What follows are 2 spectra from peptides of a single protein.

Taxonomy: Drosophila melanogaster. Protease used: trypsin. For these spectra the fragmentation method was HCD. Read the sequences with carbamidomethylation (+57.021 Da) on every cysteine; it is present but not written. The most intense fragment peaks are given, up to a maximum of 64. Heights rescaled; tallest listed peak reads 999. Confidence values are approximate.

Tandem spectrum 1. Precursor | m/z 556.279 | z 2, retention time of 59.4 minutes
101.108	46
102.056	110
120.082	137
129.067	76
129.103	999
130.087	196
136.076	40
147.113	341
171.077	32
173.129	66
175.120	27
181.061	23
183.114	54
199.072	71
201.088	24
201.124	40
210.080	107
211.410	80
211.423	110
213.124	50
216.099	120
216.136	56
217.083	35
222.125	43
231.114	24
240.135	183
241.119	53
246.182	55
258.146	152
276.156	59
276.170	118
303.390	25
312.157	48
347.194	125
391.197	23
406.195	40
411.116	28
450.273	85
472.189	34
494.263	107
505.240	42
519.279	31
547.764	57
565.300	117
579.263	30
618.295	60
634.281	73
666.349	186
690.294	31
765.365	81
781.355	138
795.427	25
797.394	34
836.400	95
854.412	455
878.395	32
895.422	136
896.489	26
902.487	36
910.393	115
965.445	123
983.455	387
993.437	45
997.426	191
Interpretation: KEGMTAFAEK
Conf.: 0.99
Lower-ranked matches: none
Peak annotations:
101.108  a1
102.056  immonium E
120.082  immonium F
129.103  y1-18
130.087  y1-17
147.113  y1
201.088  int AE
240.135  b2-18
241.119  b2-17
258.146  b2
276.156  y2
347.194  y3
391.197  int TAFA
494.263  y4
547.764  parent-17^2+
565.300  y5
618.295  b6
666.349  y6
765.365  b7
797.394  y7
836.400  b8
854.412  y8
965.445  b9
983.455  y9

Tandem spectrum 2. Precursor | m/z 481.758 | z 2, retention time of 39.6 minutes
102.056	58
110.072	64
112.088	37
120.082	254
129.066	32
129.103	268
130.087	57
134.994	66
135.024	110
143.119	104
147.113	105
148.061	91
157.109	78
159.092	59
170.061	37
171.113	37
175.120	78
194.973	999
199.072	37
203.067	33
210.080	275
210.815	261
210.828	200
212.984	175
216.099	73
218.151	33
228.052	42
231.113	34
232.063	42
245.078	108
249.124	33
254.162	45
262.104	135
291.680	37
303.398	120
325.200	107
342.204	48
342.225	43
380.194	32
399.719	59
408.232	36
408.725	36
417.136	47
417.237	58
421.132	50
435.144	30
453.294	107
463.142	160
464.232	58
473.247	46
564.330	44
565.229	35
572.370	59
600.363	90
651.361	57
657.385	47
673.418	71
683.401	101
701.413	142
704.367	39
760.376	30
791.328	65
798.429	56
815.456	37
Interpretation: RPAKFTNE
Conf.: 0.99
Lower-ranked matches: none
Peak annotations:
102.056  immonium E
112.088  immonium R-17
120.082  immonium F
148.061  y1
245.078  y2-17
254.162  b2
262.104  y2
291.680  b5-18^2+
325.200  b3
342.204  b6-18^2+
399.719  b7-17^2+
408.232  b7^2+
453.294  b4
473.247  parent-17^2+
572.370  a5
600.363  b5
673.418  a6
683.401  b6-18
701.413  b6
798.429  b7-17
815.456  b7

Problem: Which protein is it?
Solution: Probable enoyl-CoA hydratase, mitochondrial (Echs1, Q7JR58).

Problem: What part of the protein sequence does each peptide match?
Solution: KEGMTAFAEK (278-287), RPAKFTNE (288-295).

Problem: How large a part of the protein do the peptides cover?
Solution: They cover 6% of the protein, 18 of its 295 residues.